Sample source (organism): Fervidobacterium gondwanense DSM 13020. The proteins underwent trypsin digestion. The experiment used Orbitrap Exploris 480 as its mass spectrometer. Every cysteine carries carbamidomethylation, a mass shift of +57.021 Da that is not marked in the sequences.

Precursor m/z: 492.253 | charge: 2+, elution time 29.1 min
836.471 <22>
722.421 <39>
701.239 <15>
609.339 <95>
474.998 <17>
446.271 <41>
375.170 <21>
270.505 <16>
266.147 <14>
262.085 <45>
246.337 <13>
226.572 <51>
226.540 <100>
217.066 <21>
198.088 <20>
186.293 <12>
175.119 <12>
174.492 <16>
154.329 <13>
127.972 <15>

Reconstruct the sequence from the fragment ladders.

The precursor has m/z 492.253 and charge 2+, which gives a neutral mass of 982.491 Da.

y ladder, starting at 19.018 for water plus a proton, read from the C-terminus:
y1 175.119: +156.101 = R
y 446.271: +271.152 = an unread stretch
y 609.339: +163.068 = Y
y 722.421: +113.082 = L/I
y 836.471: +114.050 = N
Last y ion to whole peptide (MH+): 147.03 = M(+15.99)

b ladder (N-terminus first), start = proton (1.007):
b2 262.085: +261.078 = perhaps C(+57.02) + T, or M(+15.99) + N (order unknown)
b3 375.170: +113.085 = L/I

The steps fix M(+15.99)NLY[271.152 Da]R, where a mass stands for residues that they leave open. Leu and Ile weigh the same, so both are written L.

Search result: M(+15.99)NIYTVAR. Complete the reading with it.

- TVA: calculated 271.153, observed 271.152
Peptide mass: 982.491 Da (calculated).

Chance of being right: 0.99
Assignments:
175.119 y1
198.088 b2-CH4SO
262.085 b2
375.170 b3
446.271 y4
609.339 y5
722.421 y6
836.471 y7